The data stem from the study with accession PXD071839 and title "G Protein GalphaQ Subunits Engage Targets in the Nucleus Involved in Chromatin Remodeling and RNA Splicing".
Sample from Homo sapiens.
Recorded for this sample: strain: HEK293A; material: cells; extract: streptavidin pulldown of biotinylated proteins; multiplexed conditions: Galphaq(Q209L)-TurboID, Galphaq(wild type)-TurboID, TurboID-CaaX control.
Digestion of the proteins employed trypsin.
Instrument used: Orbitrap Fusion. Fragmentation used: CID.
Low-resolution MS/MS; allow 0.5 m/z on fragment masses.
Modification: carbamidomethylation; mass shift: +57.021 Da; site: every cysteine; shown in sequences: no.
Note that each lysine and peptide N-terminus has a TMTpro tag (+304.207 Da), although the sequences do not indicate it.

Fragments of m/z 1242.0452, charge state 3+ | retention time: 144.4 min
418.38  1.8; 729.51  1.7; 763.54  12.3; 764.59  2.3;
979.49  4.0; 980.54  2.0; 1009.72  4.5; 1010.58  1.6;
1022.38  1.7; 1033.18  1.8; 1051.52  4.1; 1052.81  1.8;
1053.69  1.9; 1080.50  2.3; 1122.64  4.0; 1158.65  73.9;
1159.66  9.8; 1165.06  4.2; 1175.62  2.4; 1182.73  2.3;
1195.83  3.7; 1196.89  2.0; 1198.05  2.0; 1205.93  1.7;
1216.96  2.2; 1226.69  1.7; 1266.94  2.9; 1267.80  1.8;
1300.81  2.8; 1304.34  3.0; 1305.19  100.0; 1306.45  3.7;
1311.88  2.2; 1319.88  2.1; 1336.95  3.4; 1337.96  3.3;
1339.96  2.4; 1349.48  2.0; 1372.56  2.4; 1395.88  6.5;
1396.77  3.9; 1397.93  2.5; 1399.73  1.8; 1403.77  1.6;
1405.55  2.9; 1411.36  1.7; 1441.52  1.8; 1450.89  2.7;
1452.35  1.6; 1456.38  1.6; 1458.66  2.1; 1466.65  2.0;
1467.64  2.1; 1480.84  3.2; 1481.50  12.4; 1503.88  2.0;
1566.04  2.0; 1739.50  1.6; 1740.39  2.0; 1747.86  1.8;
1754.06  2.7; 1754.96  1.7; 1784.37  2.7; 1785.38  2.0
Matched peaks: 763.54 [y4] | 1195.83 [y5 +K] | 1266.94 [y6 +A] | 1450.89 [y8 +LA] | 1165.06 [y17²⁺] | 1336.95 [y20²⁺ +ALC] | 1051.52 [b7] | 1122.64 [b8 +A] | 1395.88 [b10 +LC] | 1009.72 [b16²⁺] | 1480.84 [b23²⁺] | 1319.88 [y7-H2O] | 764.59 [y4 M+1] | 1196.89 [y5 M+1] | 1267.80 [y6 M+1] | 1396.77 [b10 M+1]
Sequence: MSASQLEALCPQVINAALALAAKPQSK picked at isotope +1
ID confidence: 40%
Runners-up: MSASQLEALCPQVIN(+0.98)AALALAAKPQSK [35%]; MSASQLEALCPQ(+0.98)VINAALALAAKPQSK [5%]
From protein: Catenin alpha-1 (CTNNA1, P35221) | Position in protein: 452-478 | Neutral mass: 3723.114 Da (M+1 peak)